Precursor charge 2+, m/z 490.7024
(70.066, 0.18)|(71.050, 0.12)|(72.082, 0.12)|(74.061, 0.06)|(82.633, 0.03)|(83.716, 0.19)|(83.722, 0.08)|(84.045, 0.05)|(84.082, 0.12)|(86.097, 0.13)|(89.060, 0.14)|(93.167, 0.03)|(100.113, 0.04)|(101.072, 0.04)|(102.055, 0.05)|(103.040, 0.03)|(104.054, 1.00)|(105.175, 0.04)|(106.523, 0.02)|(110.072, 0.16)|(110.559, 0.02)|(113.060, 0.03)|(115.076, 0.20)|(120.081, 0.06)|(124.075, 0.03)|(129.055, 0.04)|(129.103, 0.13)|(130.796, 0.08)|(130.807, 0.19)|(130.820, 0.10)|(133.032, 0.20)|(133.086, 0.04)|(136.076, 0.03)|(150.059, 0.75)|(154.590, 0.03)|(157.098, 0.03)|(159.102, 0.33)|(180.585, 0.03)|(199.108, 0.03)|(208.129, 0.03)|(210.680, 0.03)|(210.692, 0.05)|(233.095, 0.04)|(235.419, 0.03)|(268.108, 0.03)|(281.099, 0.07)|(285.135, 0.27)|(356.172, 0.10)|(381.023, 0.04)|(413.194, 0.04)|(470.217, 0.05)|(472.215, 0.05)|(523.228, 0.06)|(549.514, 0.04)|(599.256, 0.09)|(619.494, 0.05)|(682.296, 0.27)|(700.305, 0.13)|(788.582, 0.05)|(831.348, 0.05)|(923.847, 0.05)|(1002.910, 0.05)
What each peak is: y1 +M = 150.059; y2 +M = 281.099; b2 +FH = 285.135; b3 +A = 356.172; b4 +G = 413.194; b5 +G = 470.217; b6 +E = 599.256; b7 +T = 700.305; b8 +M = 831.348; b7-H2O = 682.296; internal TM = 233.095; imm. T = 74.061; imm. E-H2O = 84.045; imm. E = 102.055; imm. M = 104.054; imm. H = 110.072; imm. F = 120.081
ID: FHAGGETMM [99%]
Chemical formula: C41H61N11O13S2
Mass error: +1.1 ppm
Matched intensity: 49%
Protein: PAN2-PAN3 deadenylation complex subunit PAN3 (PAN3, Q58A45)
Species: Homo sapiens
Stretches of unproven order: F1-H2

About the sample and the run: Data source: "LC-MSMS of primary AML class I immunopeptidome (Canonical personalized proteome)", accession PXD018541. The sample material stems from Homo sapiens. Conditions of this sample: material: leukemic blasts; clinical group: acute myeloid leukemia; extract: MHC class I peptides. The spectra come from peptides that were not subjected to protease digestion. For these measurements the instrument was Q Exactive HF.